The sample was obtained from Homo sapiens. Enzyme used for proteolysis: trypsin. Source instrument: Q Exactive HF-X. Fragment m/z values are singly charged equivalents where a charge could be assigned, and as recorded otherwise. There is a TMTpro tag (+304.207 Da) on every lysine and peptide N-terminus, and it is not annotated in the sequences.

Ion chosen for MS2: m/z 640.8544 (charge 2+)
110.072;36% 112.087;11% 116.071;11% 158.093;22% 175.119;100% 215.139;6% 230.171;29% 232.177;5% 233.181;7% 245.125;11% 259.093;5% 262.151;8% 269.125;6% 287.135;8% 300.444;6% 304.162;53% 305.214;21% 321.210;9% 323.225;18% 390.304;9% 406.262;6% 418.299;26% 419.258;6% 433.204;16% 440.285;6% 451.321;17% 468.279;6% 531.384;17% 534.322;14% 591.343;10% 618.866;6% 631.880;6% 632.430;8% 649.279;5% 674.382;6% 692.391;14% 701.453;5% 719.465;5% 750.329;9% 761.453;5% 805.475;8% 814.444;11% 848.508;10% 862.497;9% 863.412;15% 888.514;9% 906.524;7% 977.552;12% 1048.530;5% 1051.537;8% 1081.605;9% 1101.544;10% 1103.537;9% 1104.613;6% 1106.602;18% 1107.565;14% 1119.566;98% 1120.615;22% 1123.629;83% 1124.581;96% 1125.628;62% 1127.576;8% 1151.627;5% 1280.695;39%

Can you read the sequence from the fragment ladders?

The precursor has m/z 640.8544 and charge 2+, which gives a neutral mass of 1279.694 Da.

y series (read from the C-terminus; start 19.018, water plus a proton):
y1 175.119: +156.101 = R
y2 304.162: +129.043 = E
y3 433.204: +129.042 = E
y5 649.279: +216.075 = a mass that would fit C + L/I, or D + T, or E + S
y6 750.329: +101.050 = T
y7 863.412: +113.083 = L/I
Taking the last y ion from MH+ leaves 417.29 = L/I with the terminal +304.21

Beginning at a proton (1.007), read the b ions from the N-terminus:
b1 418.299: +417.292 = L/I with the terminal +304.21
b2 531.384: +113.085 = L/I
b3 632.430: +101.046 = T
b4 719.465: +87.035 = S
b5 848.508: +129.043 = E
b6 977.552: +129.044 = E
b7 1106.602: +129.050 = E
Remainder from the last b ion to MH+ minus water: 156.09 = R

The assignment is LITSEEER, and calculation gives its mass as 1279.694 Da. The ladders do not distinguish L from I.

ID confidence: near certain, 99%
Assignments: 112.09: imm R-NH3 | 158.09: y1-NH3 | 175.12: y1 | 287.14: y2-NH3 | 304.16: y2 | 305.21: intact tag | 390.30: a1 | 418.30: b1 | 433.20: y3 | 531.38: b2 | 632.43: b3 | 649.28: y5 | 701.45: b4-H2O | 719.47: b4 | 750.33: y6 | 848.51: b5 | 863.41: y7 | 977.55: b6 | 1106.60: b7